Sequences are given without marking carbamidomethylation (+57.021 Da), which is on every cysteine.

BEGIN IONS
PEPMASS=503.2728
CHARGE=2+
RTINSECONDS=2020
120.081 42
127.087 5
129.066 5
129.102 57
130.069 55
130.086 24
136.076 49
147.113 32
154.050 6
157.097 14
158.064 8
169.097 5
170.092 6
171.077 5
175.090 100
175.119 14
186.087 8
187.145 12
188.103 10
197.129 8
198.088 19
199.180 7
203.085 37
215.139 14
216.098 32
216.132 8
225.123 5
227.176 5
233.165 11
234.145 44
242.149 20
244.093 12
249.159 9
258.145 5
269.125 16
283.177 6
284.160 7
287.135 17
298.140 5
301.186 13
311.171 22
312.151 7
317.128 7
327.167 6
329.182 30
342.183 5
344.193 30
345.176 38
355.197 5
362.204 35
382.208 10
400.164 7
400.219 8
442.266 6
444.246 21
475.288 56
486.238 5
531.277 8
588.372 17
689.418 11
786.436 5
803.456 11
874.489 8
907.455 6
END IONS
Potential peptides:
#1 MANTIIQSK [0.99]
Elemental formula: C42H76N12O14S | Calculated monoisotopic mass: 1004.5325 Da | Precursor mass error: -1.4 ppm | Matched intensity: 67% | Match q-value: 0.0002 | Neutral mass: 1004.531 Da | Order not shown by the fragments: M1-A2
Fragment assignments:
mz,ion
147.113,y1
234.145,y2
362.204,y3
475.288,y4
588.372,y5
689.418,y6
803.456,y7
203.085,b2
317.128,b3
129.102,y1-H2O
130.086,y1-NH3
216.132,y2-H2O
344.193,y3-H2O
345.176,y3-NH3
786.436,y7-NH3
400.164,b4-H2O
175.090,a2
186.087,internal AN
187.145,internal TI-CO
188.103,internal NT-CO
197.129,internal TI-H2O
198.088,internal NT-H2O
199.180,internal II-CO
215.139,internal TI
216.098,internal NT
227.176,internal II
242.149,internal IQ
269.125,internal ANT-H2O
287.135,internal ANT
311.171,internal NTI-H2O
329.182,internal NTI
400.219,internal ANTI
442.266,internal NTII

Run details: The proteins underwent trypsin digestion. Acquired on Q Exactive.